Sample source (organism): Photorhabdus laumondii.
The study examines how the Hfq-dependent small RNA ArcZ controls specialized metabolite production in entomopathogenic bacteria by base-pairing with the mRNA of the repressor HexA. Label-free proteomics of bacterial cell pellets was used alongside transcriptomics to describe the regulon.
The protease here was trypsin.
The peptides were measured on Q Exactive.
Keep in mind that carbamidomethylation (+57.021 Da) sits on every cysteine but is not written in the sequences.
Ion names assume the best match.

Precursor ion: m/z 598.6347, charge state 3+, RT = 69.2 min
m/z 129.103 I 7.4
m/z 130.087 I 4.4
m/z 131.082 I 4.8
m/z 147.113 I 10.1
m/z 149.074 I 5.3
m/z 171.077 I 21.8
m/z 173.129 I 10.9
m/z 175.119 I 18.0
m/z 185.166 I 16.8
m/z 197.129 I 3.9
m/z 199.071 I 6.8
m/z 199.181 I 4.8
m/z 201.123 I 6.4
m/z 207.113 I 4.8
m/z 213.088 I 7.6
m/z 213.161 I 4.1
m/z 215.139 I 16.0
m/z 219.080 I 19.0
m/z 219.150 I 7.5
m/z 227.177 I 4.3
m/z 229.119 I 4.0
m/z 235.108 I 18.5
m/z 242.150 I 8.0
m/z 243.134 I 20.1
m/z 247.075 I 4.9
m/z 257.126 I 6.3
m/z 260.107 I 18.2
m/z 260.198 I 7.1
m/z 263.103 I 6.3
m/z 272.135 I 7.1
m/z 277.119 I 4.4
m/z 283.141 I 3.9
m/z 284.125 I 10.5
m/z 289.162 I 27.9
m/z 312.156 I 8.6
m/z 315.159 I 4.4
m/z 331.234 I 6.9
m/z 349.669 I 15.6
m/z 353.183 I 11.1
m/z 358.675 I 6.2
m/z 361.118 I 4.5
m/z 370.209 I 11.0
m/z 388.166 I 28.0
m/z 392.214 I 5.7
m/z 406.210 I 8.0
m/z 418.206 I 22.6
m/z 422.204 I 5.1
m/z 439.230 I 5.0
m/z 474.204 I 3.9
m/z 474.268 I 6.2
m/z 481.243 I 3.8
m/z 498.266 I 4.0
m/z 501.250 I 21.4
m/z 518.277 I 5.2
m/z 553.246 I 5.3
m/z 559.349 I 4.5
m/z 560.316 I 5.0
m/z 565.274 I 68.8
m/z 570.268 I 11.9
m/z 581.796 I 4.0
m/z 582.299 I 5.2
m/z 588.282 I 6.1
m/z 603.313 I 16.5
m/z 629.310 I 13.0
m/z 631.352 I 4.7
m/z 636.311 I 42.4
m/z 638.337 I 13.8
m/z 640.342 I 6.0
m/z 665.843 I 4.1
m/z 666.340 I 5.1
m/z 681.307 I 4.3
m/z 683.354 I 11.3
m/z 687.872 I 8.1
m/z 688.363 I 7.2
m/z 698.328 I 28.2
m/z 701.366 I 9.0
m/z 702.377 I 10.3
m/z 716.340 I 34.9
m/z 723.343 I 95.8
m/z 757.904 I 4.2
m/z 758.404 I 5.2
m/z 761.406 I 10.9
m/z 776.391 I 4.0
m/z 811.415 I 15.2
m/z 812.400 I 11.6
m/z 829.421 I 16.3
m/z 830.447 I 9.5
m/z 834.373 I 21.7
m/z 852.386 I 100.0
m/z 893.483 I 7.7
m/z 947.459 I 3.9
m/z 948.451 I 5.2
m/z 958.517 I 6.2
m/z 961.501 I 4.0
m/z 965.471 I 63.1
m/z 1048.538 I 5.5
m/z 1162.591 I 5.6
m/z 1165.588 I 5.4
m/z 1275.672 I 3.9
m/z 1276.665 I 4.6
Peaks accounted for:
173.13: int SI-28
175.12: y1
199.18: int II-28
201.12: int SI
215.14: int IE-28
227.18: int II
242.15: int QL
243.13: int IE
257.13: int QQ
260.11: b2
272.14: y2-17
277.12: int FE
283.14: y4^2
289.16: y2
370.21: int QQL
388.17: b3
418.21: y3
498.27: int QQLQ
501.25: b4
565.27: y4
629.31: b5
636.31: y5
698.33: b6-18
716.34: b6
723.34: y6
811.42: b7-18
812.40: b7-17
829.42: b7
834.37: y7-18
852.39: y7
947.46: y8-18
948.45: y8-17
965.47: y8
1165.59: y10
Sequence: MQQLQSIIESAFENR (prob. 0.99)
Mods: none
Backbone bonds with an ion: 13 of 14
From protein: 2,3,4,5-tetrahydropyridine-2,6-dicarboxylate N-succinyltransferase (dapD, Q7N8Q0)
Measured neutral mass: 1792.882 Da
Order not shown by the fragments: M1-Q2
Probably co-isolated: DMGGLPDALFVIDAEHEHIAIK [z=4] - y1 147.11, b2 247.08, y2 260.20, y3 331.23, b4 361.12, b5 474.20, y10 1162.59, y11 1275.67